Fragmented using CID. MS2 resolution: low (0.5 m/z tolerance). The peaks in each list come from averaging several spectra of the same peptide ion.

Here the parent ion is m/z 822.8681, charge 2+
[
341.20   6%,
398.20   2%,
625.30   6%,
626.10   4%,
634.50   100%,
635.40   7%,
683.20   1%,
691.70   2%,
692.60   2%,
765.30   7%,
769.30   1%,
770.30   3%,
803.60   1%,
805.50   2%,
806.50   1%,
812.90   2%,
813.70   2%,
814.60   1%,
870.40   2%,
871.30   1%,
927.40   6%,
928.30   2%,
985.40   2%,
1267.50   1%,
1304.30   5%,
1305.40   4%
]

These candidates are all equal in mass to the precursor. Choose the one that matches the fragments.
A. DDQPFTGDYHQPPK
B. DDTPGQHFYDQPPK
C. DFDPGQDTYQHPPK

C
How many b and y ions match? 4 for A, 3 for B and 9 for C.

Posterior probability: 99%
Labelled peaks:
- 341.20: y3+
- 625.30: y11-H2O++
- 634.50: y11++
- 765.30: y13++
- 769.30: y6+
- 813.70: prec-H2O++
- 870.40: y7+
- 871.30: y7+ 13C
- 1304.30: b11+
- 1305.40: b11+ 13C